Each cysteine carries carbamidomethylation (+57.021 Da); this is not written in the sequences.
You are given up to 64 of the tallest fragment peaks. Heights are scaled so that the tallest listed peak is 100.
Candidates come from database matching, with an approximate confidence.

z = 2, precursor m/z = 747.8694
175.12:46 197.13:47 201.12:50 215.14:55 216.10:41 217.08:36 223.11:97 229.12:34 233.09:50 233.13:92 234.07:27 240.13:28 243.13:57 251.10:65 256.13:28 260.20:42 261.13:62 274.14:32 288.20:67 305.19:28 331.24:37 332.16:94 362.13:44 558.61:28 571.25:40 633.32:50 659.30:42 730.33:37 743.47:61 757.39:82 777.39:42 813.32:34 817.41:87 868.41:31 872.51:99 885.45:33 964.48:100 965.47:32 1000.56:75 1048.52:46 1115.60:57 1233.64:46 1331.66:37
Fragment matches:
* 260.20 = y2
* 331.24 = y3
* 743.47 = y7
* 872.51 = y8
* 1000.56 = y10
* 1115.60 = y11
* 1331.66 = y13
* 251.10 = b2
* 233.09 = b2-H2O
* 362.13 = b3-H2O
* 223.11 = a2
Best match: YSEDGAEAVEIAIK - confident
Modifications: none
Error: -0.5 ppm
Bond coverage: 8 of 13
Peptide ends: one end was not made by the enzyme
Stretches of unproven order: G5-A6, A8-I11, I13-K14

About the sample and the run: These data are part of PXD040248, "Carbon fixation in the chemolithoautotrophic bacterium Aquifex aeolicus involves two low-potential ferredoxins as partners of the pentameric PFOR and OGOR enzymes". Species of origin: Aquifex aeolicus. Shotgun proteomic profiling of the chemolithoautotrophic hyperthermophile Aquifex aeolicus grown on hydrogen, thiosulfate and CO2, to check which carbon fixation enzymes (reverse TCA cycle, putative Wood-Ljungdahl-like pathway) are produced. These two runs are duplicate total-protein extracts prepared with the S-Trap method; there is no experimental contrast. Sample conditions: strain: VF5; material: cells; medium: SME mineral medium with thiosulfate under H2/CO2; time: late exponential phase; extract: total protein extract (5% SDS), S-Trap digestion. The enzyme used for digestion was trypsin. Fragment spectra were generated by HCD and measured on Q Exactive.